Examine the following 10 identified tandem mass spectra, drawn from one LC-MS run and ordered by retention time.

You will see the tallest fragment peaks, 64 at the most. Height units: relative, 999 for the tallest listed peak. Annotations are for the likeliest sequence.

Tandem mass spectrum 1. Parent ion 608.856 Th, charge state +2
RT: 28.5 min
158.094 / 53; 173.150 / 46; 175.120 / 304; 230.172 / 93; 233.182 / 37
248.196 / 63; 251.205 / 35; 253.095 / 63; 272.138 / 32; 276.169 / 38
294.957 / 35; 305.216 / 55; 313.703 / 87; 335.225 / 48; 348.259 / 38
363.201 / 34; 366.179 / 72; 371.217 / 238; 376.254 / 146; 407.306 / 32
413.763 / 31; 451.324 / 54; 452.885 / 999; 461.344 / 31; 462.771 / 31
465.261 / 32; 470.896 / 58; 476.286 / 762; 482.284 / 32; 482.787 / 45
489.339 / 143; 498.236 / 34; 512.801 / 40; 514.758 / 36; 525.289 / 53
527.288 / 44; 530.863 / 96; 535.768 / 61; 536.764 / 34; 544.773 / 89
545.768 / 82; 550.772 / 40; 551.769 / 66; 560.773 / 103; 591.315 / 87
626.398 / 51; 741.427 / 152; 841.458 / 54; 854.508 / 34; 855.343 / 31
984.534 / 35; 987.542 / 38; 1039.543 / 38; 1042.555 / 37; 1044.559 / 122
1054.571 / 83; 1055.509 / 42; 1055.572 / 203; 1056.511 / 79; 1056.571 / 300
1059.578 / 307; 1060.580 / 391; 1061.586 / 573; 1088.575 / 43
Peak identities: 158.094 y1-NH3+, 175.120 y1+, 276.169 y2+, 305.216 cleaved tag, 348.259 a1+, 363.201 y3+, 366.179 int IHD, 371.217 b4++, 376.254 b1+, 461.344 a2+, 476.286 y4+, 489.339 b2+, 591.315 y5+, 626.398 b3+, 741.427 b4+, 841.458 y7+, 854.508 b5+
Peptide matches:
* (tmtpro)-AIHDLSTR | 99%
Theoretical neutral mass: 1215.6896 Da
From protein: Transmembrane protein 163 (Tmem163, Q8C996)
Organism: Mus musculus

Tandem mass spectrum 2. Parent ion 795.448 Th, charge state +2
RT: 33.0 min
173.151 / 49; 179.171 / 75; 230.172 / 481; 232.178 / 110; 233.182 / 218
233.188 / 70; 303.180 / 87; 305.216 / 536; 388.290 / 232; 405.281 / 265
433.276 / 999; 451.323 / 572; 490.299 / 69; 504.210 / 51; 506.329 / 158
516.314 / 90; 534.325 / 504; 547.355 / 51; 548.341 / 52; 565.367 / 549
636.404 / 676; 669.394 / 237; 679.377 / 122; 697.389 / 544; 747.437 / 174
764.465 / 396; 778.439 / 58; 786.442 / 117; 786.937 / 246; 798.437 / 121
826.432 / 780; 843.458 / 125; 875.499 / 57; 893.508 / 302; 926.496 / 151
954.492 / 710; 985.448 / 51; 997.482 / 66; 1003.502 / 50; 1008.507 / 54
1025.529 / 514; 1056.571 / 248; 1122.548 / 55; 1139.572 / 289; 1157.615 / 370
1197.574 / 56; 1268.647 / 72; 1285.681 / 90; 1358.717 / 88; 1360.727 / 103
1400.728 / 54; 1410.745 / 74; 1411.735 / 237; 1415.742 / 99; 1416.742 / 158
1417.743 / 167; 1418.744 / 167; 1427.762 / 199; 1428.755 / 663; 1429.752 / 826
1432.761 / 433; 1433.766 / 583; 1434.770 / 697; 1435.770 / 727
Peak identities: 305.216 cleaved tag, 405.281 a1+, 433.276 b1+, 451.323 y1+, 506.329 a2+, 516.314 b2-H2O+, 534.325 b2+, 547.355 y2-H2O+, 548.341 y2-NH3+, 565.367 y2+, 636.404 y3+, 669.394 a3+, 679.377 b3-H2O+, 697.389 b3+, 747.437 y4-NH3+, 764.465 y4+, 786.442 parent-H2O++, 786.937 parent-NH3++, 798.437 a4+, 826.432 b4+, 875.499 y5-H2O+, 893.508 y5+, 926.496 a5+, 954.492 b5+, 1008.507 b6-NH3+, 1025.529 b6+, 1056.571 y6+, 1122.548 b7-NH3+, 1139.572 b7+, 1157.615 y7+
Peptide matches:
* (tmtpro)-QTYEQANK(tmtpro) | 99%
Theoretical neutral mass: 1588.8706 Da
From protein: Disks large homolog 3 (Dlg3, P70175)
Organism: Mus musculus

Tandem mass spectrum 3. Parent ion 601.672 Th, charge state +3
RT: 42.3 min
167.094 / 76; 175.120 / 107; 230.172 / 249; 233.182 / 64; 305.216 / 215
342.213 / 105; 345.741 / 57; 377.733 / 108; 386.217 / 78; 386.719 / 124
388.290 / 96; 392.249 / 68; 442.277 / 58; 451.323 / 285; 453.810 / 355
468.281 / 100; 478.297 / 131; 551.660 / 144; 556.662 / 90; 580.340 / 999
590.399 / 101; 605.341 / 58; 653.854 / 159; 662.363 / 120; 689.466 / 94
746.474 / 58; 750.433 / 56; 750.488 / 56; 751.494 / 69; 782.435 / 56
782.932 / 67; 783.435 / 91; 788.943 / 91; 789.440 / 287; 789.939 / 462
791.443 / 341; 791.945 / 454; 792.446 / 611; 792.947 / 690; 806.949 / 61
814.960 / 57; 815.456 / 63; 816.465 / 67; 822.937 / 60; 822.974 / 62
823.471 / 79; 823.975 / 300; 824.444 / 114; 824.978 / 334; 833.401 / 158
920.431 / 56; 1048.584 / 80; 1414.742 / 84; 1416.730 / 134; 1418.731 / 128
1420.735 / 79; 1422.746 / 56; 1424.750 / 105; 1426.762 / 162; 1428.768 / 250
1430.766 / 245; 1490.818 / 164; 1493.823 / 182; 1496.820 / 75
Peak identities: 305.216 cleaved tag, 392.249 b1+, 451.323 y1+, 453.810 y5++, 478.297 a2+, 580.340 parent-CH4SO+++, 590.399 y2-NH3+, 689.466 y3-NH3+, 833.401 b5-CH4SO+, 920.431 b6-CH4SO+
Peptide matches:
* (tmtpro)-SNM(ox)EDSIVRK(tmtpro) | 90%
Theoretical neutral mass: 1801.9853 Da
From protein: Cullin-5 (Cul5, Q9D5V5)
Organism: Mus musculus

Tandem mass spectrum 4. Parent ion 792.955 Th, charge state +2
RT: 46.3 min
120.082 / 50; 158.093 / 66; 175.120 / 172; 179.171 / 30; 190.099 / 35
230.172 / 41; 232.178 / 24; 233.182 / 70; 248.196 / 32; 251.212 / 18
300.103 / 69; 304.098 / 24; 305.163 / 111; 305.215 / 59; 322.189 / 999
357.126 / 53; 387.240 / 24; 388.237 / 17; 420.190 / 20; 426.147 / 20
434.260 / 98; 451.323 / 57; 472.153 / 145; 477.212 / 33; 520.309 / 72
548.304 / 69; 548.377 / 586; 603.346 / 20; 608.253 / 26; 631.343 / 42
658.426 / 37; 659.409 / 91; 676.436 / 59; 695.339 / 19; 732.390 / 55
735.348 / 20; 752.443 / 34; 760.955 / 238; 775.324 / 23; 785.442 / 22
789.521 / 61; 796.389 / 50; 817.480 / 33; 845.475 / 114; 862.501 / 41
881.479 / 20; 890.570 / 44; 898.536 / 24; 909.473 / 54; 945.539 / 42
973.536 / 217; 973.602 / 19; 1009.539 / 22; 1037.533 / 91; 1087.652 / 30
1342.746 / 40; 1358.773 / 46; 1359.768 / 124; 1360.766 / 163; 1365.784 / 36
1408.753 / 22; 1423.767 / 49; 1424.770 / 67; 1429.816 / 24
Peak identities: 305.215 cleaved tag, 434.260 b1+, 451.323 y1+, 520.309 a2+, 548.304 b2+, 548.377 y2+, 631.343 b3-CH4SO+, 658.426 y3-H2O+, 659.409 y3-NH3+, 676.436 y3+, 695.339 b3+, 732.390 b4-CH4SO+, 760.955 parent-CH4SO++, 789.521 y4+, 796.389 b4+, 845.475 b5-CH4SO+, 881.479 a5+, 890.570 y5+, 909.473 b5+, 973.536 b6-CH4SO+, 973.602 y6-CH4SO+, 1009.539 a6+, 1037.533 b6+, 1087.652 y7-CH4SO+
Peptide matches:
* (tmtpro)-ENM(ox)TLQPK(tmtpro) | 99%
Theoretical neutral mass: 1583.8838 Da
From protein: DNA topoisomerase 2-beta (Top2b, Q64511)
Organism: Mus musculus

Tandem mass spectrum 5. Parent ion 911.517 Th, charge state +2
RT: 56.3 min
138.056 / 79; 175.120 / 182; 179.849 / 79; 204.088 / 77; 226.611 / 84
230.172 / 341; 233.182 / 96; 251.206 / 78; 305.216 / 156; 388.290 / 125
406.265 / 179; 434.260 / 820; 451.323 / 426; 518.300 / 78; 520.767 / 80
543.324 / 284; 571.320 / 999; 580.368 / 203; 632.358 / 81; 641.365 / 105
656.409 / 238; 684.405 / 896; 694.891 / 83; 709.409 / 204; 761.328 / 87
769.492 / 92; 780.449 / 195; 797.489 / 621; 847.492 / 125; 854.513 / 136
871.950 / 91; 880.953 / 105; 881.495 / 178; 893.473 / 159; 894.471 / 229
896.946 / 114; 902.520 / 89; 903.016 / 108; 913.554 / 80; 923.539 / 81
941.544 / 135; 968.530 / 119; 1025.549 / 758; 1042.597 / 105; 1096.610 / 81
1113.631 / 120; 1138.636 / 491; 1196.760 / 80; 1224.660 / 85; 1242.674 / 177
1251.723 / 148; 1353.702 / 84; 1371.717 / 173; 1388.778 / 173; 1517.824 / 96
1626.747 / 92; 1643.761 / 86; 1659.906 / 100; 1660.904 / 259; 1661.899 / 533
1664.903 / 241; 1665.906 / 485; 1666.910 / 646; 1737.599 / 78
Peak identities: 305.216 cleaved tag, 406.265 a1+, 434.260 b1+, 451.323 y1+, 543.324 a2+, 571.320 b2+, 580.368 y2+, 656.409 a3+, 684.405 b3+, 694.891 y10++, 709.409 y3+, 769.492 a4+, 780.449 y4+, 797.489 b4+, 854.513 b5+, 881.495 y5+, 902.520 parent-H2O++, 903.016 parent-H2O++ 13C, 913.554 a6+, 923.539 b6-H2O+, 941.544 b6+, 968.530 y6+, 1025.549 y7+, 1042.597 b7+, 1113.631 b8+, 1138.636 y8+, 1224.660 b9-H2O+, 1242.674 b9+, 1251.723 y9+, 1353.702 b10-H2O+, 1371.717 b10+, 1388.778 y10+
Peptide matches:
* (tmtpro)-EHLLGSTAEEK(tmtpro) | 99%
Theoretical neutral mass: 1821.0129 Da
From protein: Eukaryotic translation elongation factor 1 epsilon-1 (Eef1e1, Q9D1M4)
Organism: Mus musculus

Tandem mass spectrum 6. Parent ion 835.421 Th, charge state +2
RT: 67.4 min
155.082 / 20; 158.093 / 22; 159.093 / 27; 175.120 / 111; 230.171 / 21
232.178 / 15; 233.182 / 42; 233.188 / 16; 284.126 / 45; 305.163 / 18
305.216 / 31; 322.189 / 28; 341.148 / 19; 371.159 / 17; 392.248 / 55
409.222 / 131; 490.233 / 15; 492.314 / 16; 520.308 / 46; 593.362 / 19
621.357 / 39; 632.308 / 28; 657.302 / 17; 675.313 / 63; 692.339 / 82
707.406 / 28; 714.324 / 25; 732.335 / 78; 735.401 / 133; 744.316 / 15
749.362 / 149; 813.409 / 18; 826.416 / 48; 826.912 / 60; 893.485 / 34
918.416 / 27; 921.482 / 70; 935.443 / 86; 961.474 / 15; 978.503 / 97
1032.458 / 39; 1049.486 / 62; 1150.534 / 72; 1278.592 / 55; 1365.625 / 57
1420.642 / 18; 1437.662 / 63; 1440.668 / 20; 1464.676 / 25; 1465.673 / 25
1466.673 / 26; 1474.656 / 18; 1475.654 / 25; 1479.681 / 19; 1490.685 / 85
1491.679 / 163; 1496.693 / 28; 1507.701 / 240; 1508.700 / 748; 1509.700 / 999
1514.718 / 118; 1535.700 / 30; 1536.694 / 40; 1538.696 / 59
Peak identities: 158.093 y1-NH3+, 159.093 immonium W, 175.120 y1+, 284.126 int PGE, 305.163 y2-NH3+, 305.216 cleaved tag, 322.189 y2+, 341.148 int GPGE, 371.159 int PGES, 392.248 b1+, 409.222 y3+, 492.314 a2+, 520.308 b2+, 593.362 a3+, 621.357 b3+, 675.313 y6-NH3+, 692.339 y6+, 707.406 a4+, 732.335 y7-NH3+, 735.401 b4+, 749.362 y7+, 826.416 parent-H2O++, 826.912 parent-NH3++, 893.485 a5+, 918.416 y8-NH3+, 921.482 b5+, 935.443 y8+, 961.474 b6-NH3+, 978.503 b6+, 1032.458 y9-NH3+, 1049.486 y9+, 1150.534 y10+, 1278.592 y11+
Peptide matches:
* (tmtpro)-SQTNWGPGESFR | 99%
Theoretical neutral mass: 1668.8181 Da
From protein: Lamin-B2 (Lmnb2, P21619)
Organism: Mus musculus

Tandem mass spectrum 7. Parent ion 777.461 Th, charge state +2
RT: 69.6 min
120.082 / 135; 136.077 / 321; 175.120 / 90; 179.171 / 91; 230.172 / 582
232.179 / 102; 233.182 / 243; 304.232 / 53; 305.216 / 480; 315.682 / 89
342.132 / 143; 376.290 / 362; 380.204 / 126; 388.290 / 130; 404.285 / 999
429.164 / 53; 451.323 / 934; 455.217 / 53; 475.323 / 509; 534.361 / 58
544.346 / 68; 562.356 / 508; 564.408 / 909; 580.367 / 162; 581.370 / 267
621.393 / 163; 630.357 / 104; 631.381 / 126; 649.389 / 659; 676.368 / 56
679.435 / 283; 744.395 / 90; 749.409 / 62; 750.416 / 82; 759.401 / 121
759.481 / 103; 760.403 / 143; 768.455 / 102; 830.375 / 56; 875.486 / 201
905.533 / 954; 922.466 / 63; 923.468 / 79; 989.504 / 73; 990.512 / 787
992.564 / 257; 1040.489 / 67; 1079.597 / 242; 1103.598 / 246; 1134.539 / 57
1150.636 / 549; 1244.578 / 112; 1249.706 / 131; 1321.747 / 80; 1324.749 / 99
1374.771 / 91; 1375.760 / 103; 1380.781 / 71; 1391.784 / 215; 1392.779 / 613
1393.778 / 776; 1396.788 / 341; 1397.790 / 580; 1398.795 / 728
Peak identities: 305.216 cleaved tag, 342.132 int PED, 376.290 a1+, 404.285 b1+, 429.164 int SPED, 451.323 y1+, 455.217 int PEDL, 475.323 b2+, 534.361 a3+, 544.346 b3-H2O+, 562.356 b3+, 564.408 y2+, 621.393 a4+, 631.381 b4-H2O+, 649.389 b4+, 679.435 y3+, 768.455 parent-H2O++, 875.486 b6+, 905.533 y5+, 990.512 b7+, 992.564 y6+, 1079.597 y7+, 1103.598 b8+, 1150.636 y8+
Peptide matches:
* (tmtpro)-VASSPEDLK(tmtpro) | 99%
Theoretical neutral mass: 1552.8958 Da
From protein: Small ribosomal subunit protein mS27 (Mrps27, Q8BK72)
Organism: Mus musculus

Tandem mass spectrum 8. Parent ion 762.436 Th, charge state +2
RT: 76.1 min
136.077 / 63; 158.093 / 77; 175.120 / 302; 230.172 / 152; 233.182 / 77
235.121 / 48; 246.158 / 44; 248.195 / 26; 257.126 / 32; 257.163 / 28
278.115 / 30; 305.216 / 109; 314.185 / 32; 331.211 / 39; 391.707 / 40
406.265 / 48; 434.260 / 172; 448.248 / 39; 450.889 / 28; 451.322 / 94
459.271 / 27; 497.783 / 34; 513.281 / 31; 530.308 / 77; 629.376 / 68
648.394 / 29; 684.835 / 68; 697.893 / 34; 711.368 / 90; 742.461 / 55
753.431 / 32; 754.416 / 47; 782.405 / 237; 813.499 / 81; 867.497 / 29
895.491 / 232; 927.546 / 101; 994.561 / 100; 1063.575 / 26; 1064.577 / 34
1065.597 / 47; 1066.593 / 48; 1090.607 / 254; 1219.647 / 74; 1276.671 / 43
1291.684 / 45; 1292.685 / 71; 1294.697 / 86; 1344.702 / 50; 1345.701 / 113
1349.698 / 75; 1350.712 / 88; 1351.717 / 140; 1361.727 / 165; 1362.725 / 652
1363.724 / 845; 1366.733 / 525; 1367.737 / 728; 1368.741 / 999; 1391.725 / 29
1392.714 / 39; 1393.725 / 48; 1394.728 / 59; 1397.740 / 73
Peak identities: 136.077 immonium Y, 158.093 y1-NH3+, 175.120 y1+, 257.126 int AQG, 257.163 y2-NH3+, 305.216 cleaved tag, 314.185 y3-NH3+, 331.211 y3+, 406.265 a1+, 434.260 b1+, 459.271 y4+, 513.281 y5-NH3+, 530.308 y5+, 629.376 y6+, 711.368 b3+, 742.461 y7+, 753.431 parent-H2O++, 782.405 b4+, 813.499 y8+, 867.497 a5+, 895.491 b5+, 927.546 y9+, 994.561 b6+, 1065.597 b7+, 1066.593 b7+ 13C, 1090.607 y10+
Peptide matches:
* (tmtpro)-EYNALVAQGVR | 99%
Theoretical neutral mass: 1522.8428 Da
From protein: Mth938 domain-containing protein (Aamdc, Q8R0P4)
Organism: Mus musculus

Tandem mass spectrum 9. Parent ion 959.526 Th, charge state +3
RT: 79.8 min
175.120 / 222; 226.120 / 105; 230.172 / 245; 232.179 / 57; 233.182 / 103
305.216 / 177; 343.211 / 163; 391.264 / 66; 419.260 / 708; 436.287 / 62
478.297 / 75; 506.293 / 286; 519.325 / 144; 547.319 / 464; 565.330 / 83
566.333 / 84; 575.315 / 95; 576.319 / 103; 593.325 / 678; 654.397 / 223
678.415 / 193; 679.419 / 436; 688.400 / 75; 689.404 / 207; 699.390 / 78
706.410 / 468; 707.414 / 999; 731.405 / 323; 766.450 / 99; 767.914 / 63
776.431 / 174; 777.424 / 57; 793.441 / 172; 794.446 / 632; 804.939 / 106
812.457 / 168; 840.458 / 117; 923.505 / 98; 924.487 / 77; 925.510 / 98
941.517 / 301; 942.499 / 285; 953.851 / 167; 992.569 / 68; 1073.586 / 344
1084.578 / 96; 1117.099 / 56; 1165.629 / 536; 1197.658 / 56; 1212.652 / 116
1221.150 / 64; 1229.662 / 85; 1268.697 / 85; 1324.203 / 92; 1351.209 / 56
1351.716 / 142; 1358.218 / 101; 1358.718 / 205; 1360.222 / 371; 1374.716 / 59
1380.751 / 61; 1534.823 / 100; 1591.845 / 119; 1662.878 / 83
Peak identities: 175.120 y1+, 226.120 int QP, 305.216 cleaved tag, 343.211 y3+, 391.264 a1+, 419.260 b1+, 519.325 a2+, 547.319 b2+, 654.397 y6+, 699.390 y14++, 731.405 b4+, 767.914 y16-NH3++, 776.431 y16++, 777.424 y25+++, 804.939 y17++, 840.458 y18++, 925.510 y20++, 953.851 parent-NH3+++, 992.569 y10-NH3+, 1073.586 y23++, 1084.578 b8+, 1117.099 y24++, 1165.629 y25++, 1197.658 b9+, 1212.652 y12-NH3+, 1221.150 y26-NH3++, 1268.697 b10+, 1380.751 y14-NH3+, 1534.823 y16-NH3+, 1591.845 y17-NH3+, 1662.878 y18-NH3+
Peptide matches:
* (tmtpro)-NQPSPQAGLAGPGPAGYGAARPTIPAR | 99%
Theoretical neutral mass: 2875.5378 Da
From protein: Synaptojanin-1 (Synj1, Q8CHC4)
Organism: Mus musculus

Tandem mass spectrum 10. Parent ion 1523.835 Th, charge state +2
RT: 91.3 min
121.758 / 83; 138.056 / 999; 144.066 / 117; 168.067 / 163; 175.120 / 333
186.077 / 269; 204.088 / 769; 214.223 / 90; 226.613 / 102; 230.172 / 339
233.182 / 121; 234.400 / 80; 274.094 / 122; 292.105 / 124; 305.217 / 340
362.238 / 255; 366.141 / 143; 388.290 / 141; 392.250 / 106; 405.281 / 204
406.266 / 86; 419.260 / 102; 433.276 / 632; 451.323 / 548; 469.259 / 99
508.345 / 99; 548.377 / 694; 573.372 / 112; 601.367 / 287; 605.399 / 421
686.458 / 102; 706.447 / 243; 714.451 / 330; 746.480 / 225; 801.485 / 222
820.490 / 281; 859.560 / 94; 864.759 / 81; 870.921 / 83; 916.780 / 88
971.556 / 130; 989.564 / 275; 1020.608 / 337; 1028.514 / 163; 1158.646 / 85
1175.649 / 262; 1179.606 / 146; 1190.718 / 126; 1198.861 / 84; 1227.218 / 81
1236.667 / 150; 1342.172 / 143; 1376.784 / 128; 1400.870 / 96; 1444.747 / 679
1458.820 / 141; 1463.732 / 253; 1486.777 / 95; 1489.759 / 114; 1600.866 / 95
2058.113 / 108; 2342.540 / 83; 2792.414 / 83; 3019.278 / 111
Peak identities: 305.217 cleaved tag, 362.238 b1+, 405.281 a2+, 433.276 b2+, 451.323 y1+, 548.377 y2+, 573.372 a4+, 601.367 b4+, 605.399 y3+, 686.458 a5+, 706.447 y4+, 714.451 b5+, 801.485 b6+, 820.490 y5+, 971.556 b8-H2O+, 989.564 b8+, 1020.608 y7+, 1190.718 y9+, 1376.784 y11+, 1486.777 b13+, 2058.113 y18+
Peptide matches:
* (tmtpro)-GAPAISSTPAEAELAGEGISINTGPK(tmtpro) | 99%
Theoretical neutral mass: 3045.6479 Da
From protein: Phosducin-like protein (Pdcl, Q9DBX2)
Organism: Mus musculus

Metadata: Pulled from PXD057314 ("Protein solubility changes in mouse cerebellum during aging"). organism=Mus musculus. Sample conditions: run type: fraction series; material: cerebellum; fraction: 64. Digestion was done with trypsin. Recorded with HCD fragmentation (instrument: Orbitrap Exploris 480).